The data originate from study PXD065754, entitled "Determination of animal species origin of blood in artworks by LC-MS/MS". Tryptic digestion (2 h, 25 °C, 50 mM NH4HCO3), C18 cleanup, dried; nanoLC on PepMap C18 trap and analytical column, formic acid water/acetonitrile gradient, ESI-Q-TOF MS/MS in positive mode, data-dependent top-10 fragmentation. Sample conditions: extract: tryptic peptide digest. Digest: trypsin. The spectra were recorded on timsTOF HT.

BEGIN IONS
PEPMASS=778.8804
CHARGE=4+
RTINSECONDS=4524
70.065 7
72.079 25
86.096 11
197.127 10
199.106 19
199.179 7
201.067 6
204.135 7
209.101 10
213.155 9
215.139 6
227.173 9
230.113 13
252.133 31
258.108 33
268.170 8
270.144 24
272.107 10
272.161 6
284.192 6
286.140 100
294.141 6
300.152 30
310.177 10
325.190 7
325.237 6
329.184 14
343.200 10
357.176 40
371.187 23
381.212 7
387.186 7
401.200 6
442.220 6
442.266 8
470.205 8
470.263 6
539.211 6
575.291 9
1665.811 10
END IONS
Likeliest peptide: VADALTQAVAHMDDLPTAMSALSDLH(cam)AYK - 20%; else VADALTQAVAHMDDLPTAM(cam)SALSDLHAYK - 5%
Precursor neutral mass: 3111.492 Da
Peaks accounted for for the first candidate: 70.065 -> immonium P, 72.079 -> immonium V, 86.096 -> immonium L/I, 252.133 -> internal PTA-H2O, 258.108 -> internal ADA, 270.144 -> internal PTA, 272.161 -> internal SAL, 286.140 -> b3, 310.177 -> y2, 329.184 -> a4, 343.200 -> internal LTQ, 357.176 -> b4, 381.212 -> y3, 387.186 -> internal ALSD, 401.200 -> internal DALT, 442.266 -> a5, 470.263 -> b5, 575.291 -> y4